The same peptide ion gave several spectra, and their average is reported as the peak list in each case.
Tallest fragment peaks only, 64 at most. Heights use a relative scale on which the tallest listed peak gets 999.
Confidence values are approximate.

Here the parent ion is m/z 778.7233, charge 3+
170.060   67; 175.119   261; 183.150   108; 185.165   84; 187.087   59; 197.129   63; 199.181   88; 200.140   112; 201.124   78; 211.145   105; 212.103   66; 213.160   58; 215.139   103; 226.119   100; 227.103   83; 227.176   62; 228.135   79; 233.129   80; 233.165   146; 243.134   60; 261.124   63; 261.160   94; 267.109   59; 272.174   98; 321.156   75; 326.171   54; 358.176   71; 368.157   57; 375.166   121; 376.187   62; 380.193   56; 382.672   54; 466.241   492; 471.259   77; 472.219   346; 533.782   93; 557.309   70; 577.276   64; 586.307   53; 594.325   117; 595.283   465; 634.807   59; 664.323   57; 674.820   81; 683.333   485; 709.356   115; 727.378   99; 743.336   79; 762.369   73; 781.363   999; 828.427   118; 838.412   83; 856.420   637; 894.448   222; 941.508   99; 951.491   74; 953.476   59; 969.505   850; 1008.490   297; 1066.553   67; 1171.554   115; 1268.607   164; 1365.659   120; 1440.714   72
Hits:
  IFDLTHEIPPYNIWEGAYR (99%)
Molecular formula: C111H156N26O30 | Calculated monoisotopic mass: 2333.1481 Da | Intensity explained: 84% | Bonds covered: 13 of 18 | Residues whose order the peaks leave open: I1-F2, L4-H6, G16-Y18
Fragment matches: 175.119 [y1], 466.241 [y4], 595.283 [y5], 781.363 [y6], 894.448 [y7], 1008.490 [y8], 1171.554 [y9], 1268.607 [y10], 634.807 [y10^2+], 1365.659 [y11], 683.333 [y11^2+], 261.160 [b2], 376.187 [b3], 727.378 [b6], 856.420 [b7], 969.505 [b8], 1066.553 [b9], 533.782 [b9^2+], 1440.714 [b12], 321.156 [y2-NH3], 577.276 [y5-H2O], 382.672 [y6-NH3^2+], 674.820 [y11-NH3^2+], 358.176 [b3-H2O], 471.259 [b4-H2O], 838.412 [b7-H2O], 951.491 [b8-H2O], 233.165 [a2], 828.427 [a7], 941.508 [a8], 183.150 [int IP-CO], 197.129 [int LT-H2O], 200.140 [int NI-CO], 211.145 [int IP], 215.139 [int LT], 228.135 [int NI], 233.129 [int PY-CO], 243.134 [int EI], 261.124 [int PY], 267.109 [int HE], 368.157 [int THE], 375.166 [int PYN], 380.193 [int HEI], 472.219 [int PPYN]

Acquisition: The material is from Escherichia coli. Fragmented by HCD.